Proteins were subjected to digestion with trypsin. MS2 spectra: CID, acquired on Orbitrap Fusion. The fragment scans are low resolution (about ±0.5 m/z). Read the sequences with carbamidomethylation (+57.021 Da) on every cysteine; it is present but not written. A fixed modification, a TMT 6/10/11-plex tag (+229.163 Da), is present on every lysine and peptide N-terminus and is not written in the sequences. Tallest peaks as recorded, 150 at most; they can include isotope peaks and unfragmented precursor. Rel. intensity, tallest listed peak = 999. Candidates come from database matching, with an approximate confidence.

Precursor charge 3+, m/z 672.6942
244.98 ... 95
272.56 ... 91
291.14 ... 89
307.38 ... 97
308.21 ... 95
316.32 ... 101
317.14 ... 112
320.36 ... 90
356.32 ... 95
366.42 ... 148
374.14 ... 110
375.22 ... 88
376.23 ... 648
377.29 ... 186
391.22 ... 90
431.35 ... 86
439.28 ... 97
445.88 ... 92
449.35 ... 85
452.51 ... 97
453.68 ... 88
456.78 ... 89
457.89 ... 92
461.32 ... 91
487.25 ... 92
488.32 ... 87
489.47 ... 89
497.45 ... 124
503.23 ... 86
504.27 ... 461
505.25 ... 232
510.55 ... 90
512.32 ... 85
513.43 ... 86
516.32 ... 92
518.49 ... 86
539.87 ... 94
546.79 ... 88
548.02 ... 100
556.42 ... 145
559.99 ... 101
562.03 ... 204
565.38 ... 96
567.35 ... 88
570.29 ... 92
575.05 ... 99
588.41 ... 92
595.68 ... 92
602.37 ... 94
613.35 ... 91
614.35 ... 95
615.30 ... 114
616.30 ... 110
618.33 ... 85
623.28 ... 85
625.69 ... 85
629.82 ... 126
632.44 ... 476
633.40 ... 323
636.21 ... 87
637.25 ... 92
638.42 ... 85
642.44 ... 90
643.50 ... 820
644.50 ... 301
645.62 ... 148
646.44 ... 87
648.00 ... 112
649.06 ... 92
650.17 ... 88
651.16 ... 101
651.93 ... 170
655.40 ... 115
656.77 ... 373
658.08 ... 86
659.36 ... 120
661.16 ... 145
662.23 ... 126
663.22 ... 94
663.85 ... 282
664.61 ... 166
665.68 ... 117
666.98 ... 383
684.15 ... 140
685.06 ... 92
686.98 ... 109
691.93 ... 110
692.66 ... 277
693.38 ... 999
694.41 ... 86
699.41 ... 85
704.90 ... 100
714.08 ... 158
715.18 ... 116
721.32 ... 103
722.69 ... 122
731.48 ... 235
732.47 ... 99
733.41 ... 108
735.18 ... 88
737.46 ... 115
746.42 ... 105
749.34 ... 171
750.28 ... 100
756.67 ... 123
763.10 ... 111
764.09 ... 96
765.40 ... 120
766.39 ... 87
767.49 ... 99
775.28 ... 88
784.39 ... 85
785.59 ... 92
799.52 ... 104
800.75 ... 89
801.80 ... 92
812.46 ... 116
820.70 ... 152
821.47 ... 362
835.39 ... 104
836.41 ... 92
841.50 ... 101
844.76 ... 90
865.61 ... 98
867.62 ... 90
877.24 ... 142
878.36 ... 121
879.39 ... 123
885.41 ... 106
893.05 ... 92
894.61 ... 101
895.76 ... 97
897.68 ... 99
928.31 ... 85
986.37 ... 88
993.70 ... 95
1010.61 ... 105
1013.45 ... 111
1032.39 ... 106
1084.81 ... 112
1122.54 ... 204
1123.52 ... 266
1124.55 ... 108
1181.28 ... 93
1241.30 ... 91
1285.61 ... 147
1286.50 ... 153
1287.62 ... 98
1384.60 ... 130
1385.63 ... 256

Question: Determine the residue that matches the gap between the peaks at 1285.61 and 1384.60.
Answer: The spacing of 98.99 matches valine (V), whose residue mass is 99.07.

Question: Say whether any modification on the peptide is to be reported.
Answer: No.

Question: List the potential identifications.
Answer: TYAAIEDEYVQQK 0.99

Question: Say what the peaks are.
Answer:
  376.23 y1
  377.29 y1+i
  487.25 y2-NH3
  497.45 b7^2
  504.27 y2
  512.32 y6^2
  565.38 b3
  614.35 y3-H2O
  615.30 y3-NH3
  618.33 b4-H2O
  632.44 y3
  643.50 b9^2
  666.98 p-H2O^3
  731.48 y4
  732.47 y4+i
  749.34 b5
  750.28 b5+i
  1122.54 b8
  1285.61 b9
  1384.60 b10

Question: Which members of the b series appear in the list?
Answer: b3, b5, b7, b8, b9 and b10.

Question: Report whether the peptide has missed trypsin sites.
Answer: It has none.

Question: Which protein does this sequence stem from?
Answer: Apolipoprotein L3 (APOL3, O95236), residues 132 to 144.

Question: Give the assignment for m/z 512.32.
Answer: You are looking at y6^2 at m/z 512.32, which corresponds to the last 6 residues (EYVQQK), charge 2+.